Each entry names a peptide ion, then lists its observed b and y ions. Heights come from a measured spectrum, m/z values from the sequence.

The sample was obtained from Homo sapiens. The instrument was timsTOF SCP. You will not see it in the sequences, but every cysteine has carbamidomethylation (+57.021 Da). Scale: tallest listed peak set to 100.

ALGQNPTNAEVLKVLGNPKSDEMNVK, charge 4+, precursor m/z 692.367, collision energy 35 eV
> 484.251 100 "b5"
> 836.459 78 "y15++"
> 1095.543 68 "b11"
> 860.473 64 "b17++"
> 242.150 63 "b3"
> 609.793 58 "y11++"
> 620.307 56 "y5"
> 581.282 53 "y10++"
> 370.208 51 "b4"
> 368.171 44 "y6++"
> 491.265 44 "y4"
> 996.474 44 "b10"
> 524.261 39 "y9++"
> 796.395 38 "b8"
> 715.869 37 "y13++"
> 1047.514 34 "y9"
> 822.366 26 "y7"
> 1043.054 9 "y19++"

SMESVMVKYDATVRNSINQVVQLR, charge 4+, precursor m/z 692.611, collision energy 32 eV
> 515.330 100 "y4"
> 1117.607 40 "y19++"
> 416.262 39 "y3"
> 763.942 37 "y13++"
> 428.754 32 "y7++"
> 621.281 30 "b11++"
> 348.122 29 "b3"
> 938.505 25 "y16++"
> 856.974 23 "y15++"
> 799.460 22 "y14++"
> 956.469 22 "b17++"
> 534.223 20 "b5"
> 742.457 19 "y6"
> 614.398 18 "y5"
> 1077.520 18 "b19++"
> 663.884 18 "y11++"
> 1002.553 8 "y17++"
> 856.500 5 "y7"

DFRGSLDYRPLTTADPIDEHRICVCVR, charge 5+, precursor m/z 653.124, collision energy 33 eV
> 854.918 100 "b15++"
> 791.368 86 "b7"
> 550.284 68 "y8++"
> 604.296 59 "b10++"
> 761.886 52 "b13++"
> 834.901 52 "y13++"
> 434.218 50 "y3"
> 711.362 50 "b12++"
> 555.770 50 "b9++"
> 777.387 50 "y12++"
> 419.204 47 "b3"
> 797.405 45 "b14++"
> 481.755 44 "y7++"
> 614.806 38 "y9++"
> 563.257 37 "b5"
> 672.319 37 "y10++"
> 806.401 37 "y6"
> 660.838 34 "b11++"
> 728.861 32 "y11++"
> 533.286 31 "y4"
> 971.467 24 "y16++"
> 676.341 22 "b6"
> 693.317 17 "y5"
> 1343.631 17 "y10"
> 962.502 15 "y7"
> 476.225 12 "b4"

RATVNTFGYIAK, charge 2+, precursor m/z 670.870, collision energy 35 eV
> 643.352 100 "b6"
> 218.150 70 "y2"
> 847.442 65 "b8"
> 331.234 65 "y3"
> 428.262 56 "b4"
> 494.297 50 "y4"
> 551.319 49 "y5"
> 790.421 45 "b7"
> 1010.505 38 "b9"
> 542.305 35 "b5"
> 1012.546 27 "y9"
> 329.193 25 "b3"
> 1113.594 23 "y10"
> 698.387 18 "y6"
> 799.435 16 "y7"

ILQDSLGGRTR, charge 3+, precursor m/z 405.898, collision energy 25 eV
> 495.260 100 "y9++"
> 373.717 52 "y7++"
> 330.201 50 "y6++"
> 431.230 47 "y8++"
> 489.289 37 "y4"
> 551.802 32 "y10++"
> 276.167 29 "y2"
> 861.454 22 "y8"
> 746.427 15 "y7"
> 546.311 11 "y5"

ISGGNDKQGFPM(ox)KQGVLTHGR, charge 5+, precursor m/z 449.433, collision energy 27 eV
> 470.247 100 "y4"
> 434.243 74 "y8++"
> 682.399 69 "y6"
> 498.291 63 "y9++"
> 258.145 53 "b3"
> 551.270 49 "b11++"
> 739.421 45 "y7"
> 369.199 36 "y3"
> 867.480 32 "y8"
> 850.457 31 "y15++"
> 315.166 27 "b4"
> 583.331 27 "y5"

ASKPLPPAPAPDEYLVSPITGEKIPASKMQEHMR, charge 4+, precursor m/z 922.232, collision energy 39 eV
> 430.255 100 "b9++"
> 572.261 84 "y4"
> 717.867 81 "b14++"
> 823.943 78 "b16++"
> 1070.056 75 "y19++"
> 977.006 73 "y17++"
> 700.320 72 "y5"
> 930.541 63 "b10"
> 607.792 60 "y10++"
> 762.451 57 "b8"
> 1020.522 45 "y18++"
> 497.308 43 "b5"
> 594.361 43 "b6"
> 443.218 33 "y3"

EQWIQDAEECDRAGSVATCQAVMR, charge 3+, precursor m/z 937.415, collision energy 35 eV
> 405.228 100 "y3"
> 258.108 93 "b2"
> 444.188 93 "b3"
> 1127.486 91 "y20++"
> 518.257 81 "y9++"
> 703.853 79 "y13++"
> 761.367 79 "y14++"
> 604.324 64 "y5"
> 557.272 62 "b4"
> 590.284 59 "y11++"
> 800.357 57 "b6"
> 973.421 57 "b17++"
> 1063.457 56 "y19++"
> 1184.028 49 "y21++"
> 476.265 48 "y4"
> 865.402 45 "y7"
> 1122.539 45 "y10"
> 1000.437 44 "b8"
> 871.394 41 "b7"
> 764.354 40 "y6"
> 970.425 38 "y17++"
> 816.341 37 "b13++"
> 306.159 29 "y2"
> 1005.943 28 "y18++"
> 1035.507 28 "y9"
> 1179.561 27 "y11"
> 936.439 19 "y8"
> 905.903 9 "y16++"

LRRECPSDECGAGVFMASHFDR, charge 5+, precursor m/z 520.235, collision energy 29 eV
> 572.264 100 "b9++"
> 287.640 61 "y4++"
> 680.790 46 "b11++"
> 507.743 45 "b8++"
> 732.342 42 "y6"
> 505.729 27 "y8++"
> 432.195 26 "y7++"
> 661.305 23 "y5"
> 744.820 22 "b13++"
> 437.214 22 "y3"
> 366.675 20 "y6++"
> 812.420 19 "b6"
> 647.803 19 "y12++"
> 270.192 18 "b2"
> 574.273 18 "y4"
> 583.774 15 "y10++"
> 555.336 14 "b4"
> 899.452 13 "b7"
> 863.383 12 "y7"
> 1012.443 11 "b18++"
> 450.229 10 "b7++"
> 1010.451 8 "y8"
> 716.309 7 "b12++"
> 331.156 3 "y5++"

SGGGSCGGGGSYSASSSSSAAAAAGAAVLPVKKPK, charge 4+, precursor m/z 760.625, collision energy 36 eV
> 589.885 100 "y12++"
> 244.166 94 "y2"
> 554.366 81 "y11++"
> 660.922 76 "y14++"
> 372.261 72 "y3"
> 818.991 70 "y18++"
> 506.166 63 "b6"
> 862.507 56 "y19++"
> 1071.380 55 "b13"
> 985.057 54 "y22++"
> 734.252 52 "b10"
> 599.424 48 "y5"
> 696.440 48 "y15++"
> 908.629 46 "y8"
> 696.477 43 "y6"
> 906.023 35 "y20++"
> 1142.417 23 "b14"
> 821.284 12 "b11"
> 1316.481 11 "b16"
> 809.561 10 "y7"